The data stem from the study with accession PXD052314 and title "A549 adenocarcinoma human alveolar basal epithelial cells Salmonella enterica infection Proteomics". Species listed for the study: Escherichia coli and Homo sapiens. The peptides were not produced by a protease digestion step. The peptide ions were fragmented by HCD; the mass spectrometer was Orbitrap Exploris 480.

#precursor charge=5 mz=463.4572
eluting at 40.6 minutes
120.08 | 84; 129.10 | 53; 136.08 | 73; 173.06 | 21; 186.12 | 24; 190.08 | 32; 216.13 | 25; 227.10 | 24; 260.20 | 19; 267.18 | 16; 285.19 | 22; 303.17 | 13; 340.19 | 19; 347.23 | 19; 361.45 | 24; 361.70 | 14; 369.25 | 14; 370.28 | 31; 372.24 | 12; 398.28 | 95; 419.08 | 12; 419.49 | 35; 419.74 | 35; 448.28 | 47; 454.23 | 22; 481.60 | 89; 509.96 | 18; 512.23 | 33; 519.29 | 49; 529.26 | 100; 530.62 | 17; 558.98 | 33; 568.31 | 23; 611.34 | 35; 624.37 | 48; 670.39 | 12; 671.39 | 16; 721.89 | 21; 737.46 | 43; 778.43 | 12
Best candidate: RSKIADGSVKREDIFYTSKL 90%
Elemental formula: C102H169N29O32
Monoisotopic mass: 2312.2488 Da
Precursor mass error: +0.3 ppm
Intensity explained: 39%
Backbone bonds with an ion: 9 of 19
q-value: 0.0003
Measured neutral mass: 2312.250 Da
Interpreted peaks:
120.08 imm. F
136.08 imm. Y
186.12 b5+++
260.20 y2
347.23 y3
372.24 b3
448.28 y4
481.60 b13+++
519.29 b14+++
568.31 b15+++
611.34 y5
671.39 b6
721.89 b13++
778.43 b14++